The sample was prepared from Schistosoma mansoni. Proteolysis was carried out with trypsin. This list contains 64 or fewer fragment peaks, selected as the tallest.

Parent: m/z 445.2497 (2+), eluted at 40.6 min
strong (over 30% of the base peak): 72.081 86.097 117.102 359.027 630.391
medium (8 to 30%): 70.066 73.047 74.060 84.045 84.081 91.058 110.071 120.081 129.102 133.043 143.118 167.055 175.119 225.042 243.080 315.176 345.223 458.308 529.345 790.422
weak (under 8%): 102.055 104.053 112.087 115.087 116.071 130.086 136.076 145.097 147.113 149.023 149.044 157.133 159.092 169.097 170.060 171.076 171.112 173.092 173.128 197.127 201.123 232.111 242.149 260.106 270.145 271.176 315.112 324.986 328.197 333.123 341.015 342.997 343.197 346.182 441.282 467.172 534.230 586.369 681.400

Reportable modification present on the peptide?
Yes - carbamidomethylation on C2.

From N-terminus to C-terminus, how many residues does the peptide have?
Residues: 8.

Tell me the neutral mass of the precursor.
A neutral mass of 888.485 Da follows from (m/z − 1.00728) × 2.

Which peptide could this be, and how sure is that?
VC[Carbamidomethyl]TALGIR, probability 0.99

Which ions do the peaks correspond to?
immonium V	72.081
immonium L/I	86.097
y6	630.391
y1	175.119
y5	529.345
y3	345.223
y7	790.422
y4	458.308
LG-CO internal	143.118
immonium T	74.060
immonium C(cam)	133.043
b2	260.106
y3-NH3	328.197
a2	232.111
y2-NH3	271.176
C[Carbamidomethyl]TA internal	333.123
y4-NH3	441.282
immonium R-NH3	112.087
LG internal	171.112
TA internal	173.092
C[Carbamidomethyl]TA-H2O internal	315.112
TALG internal	343.197
TA-CO internal	145.097
ALG internal	242.149

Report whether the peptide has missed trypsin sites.
None.

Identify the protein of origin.
Putative merlin/moesin/ezrin/radixin (G4VND1), residues 33 to 40.

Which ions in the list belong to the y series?
y1, y3, y4, y5, y6 and y7.

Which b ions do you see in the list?
b2.